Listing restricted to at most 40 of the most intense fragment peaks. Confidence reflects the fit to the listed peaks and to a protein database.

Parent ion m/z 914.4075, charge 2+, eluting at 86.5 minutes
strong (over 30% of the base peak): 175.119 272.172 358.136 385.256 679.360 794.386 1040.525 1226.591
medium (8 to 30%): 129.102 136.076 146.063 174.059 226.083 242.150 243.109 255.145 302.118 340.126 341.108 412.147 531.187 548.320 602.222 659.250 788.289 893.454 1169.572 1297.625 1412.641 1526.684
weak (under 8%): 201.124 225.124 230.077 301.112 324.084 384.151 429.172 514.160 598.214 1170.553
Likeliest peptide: (ac)-MQNDAGEFVDMYIPR 99%
Modifications: acetylation on the N-terminus | Formula: C79H118N20O26S2 | Monoisotopic mass: 1826.7968 Da | Precursor error: +2.0 ppm | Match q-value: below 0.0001 | From protein: 40S ribosomal protein S21 (DPMN_083403, A0A9D3YCS1) | Residues: 1-15 | Protein's organism: Dreissena polymorpha | Observed mass: 1826.800 Da
Fragment ions: 175.119: y(1) | 272.172: y(2) | 385.256: y(3) | 548.320: y(4) | 679.360: y(5) | 794.386: y(6) | 893.454: y(7) | 1040.525: y(8) | 1169.572: y(9) | 1226.591: y(10) | 1297.625: y(11) | 1412.641: y(12) | 1526.684: y(13) | 174.059: b(1) | 302.118: b(2) | 531.187: b(4) | 602.222: b(5) | 659.250: b(6) | 788.289: b(7) | 255.145: y(2)-NH3 | 514.160: b(4)-NH3 | 146.063: a(1) | 230.077: internal-ND | 243.109: internal-QN | 301.112: internal-NDA | 358.136: internal-QND | 429.172: internal-QNDA | 136.076: imm(Y)

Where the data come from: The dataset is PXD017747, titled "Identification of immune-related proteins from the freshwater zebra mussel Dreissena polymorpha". The sample is from Dreissena polymorpha. The protease here was trypsin. What were the spectra measured on? Q Exactive HF.